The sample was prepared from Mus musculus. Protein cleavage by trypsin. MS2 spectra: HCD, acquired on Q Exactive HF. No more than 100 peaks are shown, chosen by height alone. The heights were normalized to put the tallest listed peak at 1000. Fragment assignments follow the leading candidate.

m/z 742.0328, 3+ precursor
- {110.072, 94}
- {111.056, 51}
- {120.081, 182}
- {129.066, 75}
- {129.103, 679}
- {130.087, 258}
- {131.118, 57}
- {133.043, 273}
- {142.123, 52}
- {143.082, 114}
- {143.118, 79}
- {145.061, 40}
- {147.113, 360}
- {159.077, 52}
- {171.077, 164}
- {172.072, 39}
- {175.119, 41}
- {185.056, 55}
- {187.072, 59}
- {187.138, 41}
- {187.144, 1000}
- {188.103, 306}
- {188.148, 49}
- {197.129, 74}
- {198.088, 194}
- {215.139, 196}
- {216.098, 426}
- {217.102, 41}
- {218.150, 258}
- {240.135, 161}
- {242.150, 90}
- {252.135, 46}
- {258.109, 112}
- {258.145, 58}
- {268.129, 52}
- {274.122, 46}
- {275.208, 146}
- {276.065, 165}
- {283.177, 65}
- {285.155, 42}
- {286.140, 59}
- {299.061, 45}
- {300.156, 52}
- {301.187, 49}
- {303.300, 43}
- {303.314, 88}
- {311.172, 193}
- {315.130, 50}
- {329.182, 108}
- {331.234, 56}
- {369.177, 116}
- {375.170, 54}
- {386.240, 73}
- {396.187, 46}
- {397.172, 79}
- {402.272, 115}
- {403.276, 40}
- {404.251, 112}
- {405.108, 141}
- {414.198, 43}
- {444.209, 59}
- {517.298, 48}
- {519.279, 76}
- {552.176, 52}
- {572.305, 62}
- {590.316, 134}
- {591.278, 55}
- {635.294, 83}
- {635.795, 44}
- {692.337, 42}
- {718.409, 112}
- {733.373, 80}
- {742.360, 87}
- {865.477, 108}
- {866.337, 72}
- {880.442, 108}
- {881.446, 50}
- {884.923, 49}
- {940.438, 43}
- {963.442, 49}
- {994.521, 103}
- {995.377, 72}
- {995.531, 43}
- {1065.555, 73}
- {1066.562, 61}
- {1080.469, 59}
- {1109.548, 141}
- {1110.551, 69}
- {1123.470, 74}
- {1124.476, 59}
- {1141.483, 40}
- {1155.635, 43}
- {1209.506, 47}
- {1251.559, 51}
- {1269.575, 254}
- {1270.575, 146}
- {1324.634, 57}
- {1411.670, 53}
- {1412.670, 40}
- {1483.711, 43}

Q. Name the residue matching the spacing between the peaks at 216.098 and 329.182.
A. Observed difference: 113.084. Matching residue: leucine or isoleucine (L/I). Residue mass: 113.084.

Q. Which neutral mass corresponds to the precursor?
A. A neutral mass of 2223.077 Da follows from (m/z − 1.00728) × 3.

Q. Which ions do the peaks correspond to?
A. 147.113 [y1 +K]; 218.150 [y2 +A]; 331.234 [y3 +L]; 402.272 [y4 +A]; 517.298 [y5 +D]; 733.373 [y7 +SE]; 880.442 [y8 +F]; 1065.555 [y10 +GK]; 1324.634 [y13 +GSD]; 1411.670 [y14 +S]; 216.098 [b2 +NT]; 329.182 [b3 +L]; 129.103 [y1-H2O]; 130.087 [y1-NH3]; 198.088 [b2-H2O]; 311.172 [b3-H2O]; 940.438 [b10-NH3]; 188.103 [a2]; 301.187 [a3]; 240.135 [int(VAS-H2O)]; 258.145 [int(VAS)]; 268.129 [int(EGV-H2O)]; 286.140 [int(EGV)]; 300.156 [int(DAL)]; 315.130 [int(QEG)]; 414.198 [int(QEGV)]; 120.081 [Imm-F]; 217.102 [b2 M+1]; 403.276 [y4 M+1]; 881.446 [y8 M+1]; 1066.562 [y10 M+1]; 1412.670 [y14 M+1]

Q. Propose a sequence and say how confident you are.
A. {"NTLQEGVASGSDGKFSEDALAK": "99%"}

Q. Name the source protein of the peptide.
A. Leucine-rich repeat serine/threonine-protein kinase 2 (Lrrk2, Q5S006), residues 850 to 871.

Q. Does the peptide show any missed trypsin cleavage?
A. Cleavage was missed after K14, for a total of 1.

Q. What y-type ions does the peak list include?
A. y1, y2, y3, y4, y5, y7, y8, y10, y13 and y14.